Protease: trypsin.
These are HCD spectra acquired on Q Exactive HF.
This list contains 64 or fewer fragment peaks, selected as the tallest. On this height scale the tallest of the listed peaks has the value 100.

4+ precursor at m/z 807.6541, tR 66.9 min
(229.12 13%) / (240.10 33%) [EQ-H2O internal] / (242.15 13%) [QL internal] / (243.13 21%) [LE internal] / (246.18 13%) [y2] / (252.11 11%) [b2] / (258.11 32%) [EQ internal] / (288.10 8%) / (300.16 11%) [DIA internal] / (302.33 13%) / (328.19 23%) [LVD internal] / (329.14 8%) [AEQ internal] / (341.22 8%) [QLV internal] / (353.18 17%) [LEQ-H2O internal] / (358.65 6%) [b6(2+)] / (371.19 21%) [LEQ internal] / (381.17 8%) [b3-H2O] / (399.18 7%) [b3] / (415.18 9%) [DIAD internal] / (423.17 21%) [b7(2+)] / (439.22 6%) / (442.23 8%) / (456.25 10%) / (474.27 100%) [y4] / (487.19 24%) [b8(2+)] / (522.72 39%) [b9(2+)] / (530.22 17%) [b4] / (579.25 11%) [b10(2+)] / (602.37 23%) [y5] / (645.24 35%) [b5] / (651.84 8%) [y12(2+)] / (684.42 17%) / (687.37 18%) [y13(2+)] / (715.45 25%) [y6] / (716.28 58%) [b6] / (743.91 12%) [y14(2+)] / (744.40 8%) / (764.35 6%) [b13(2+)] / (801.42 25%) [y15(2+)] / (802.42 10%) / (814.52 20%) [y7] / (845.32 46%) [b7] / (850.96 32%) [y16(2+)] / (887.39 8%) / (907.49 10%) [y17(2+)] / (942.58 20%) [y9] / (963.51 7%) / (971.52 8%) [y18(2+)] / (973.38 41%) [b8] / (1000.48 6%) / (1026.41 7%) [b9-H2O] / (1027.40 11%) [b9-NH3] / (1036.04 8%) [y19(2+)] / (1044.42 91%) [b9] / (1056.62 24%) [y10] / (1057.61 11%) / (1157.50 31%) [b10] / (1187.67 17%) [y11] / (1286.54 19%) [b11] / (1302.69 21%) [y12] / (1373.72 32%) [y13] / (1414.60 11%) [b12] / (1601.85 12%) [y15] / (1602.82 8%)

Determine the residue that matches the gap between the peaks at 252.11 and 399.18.
Gap: 147.07 | Match: phenylalanine (F) | Residue mass: 147.07

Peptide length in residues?
It contains 29 residues.

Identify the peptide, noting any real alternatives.
HNFMDAEQALEQLVDIADMNGAVLKPMVK
Confidence in the match: 99%
Not ruled out: nothing close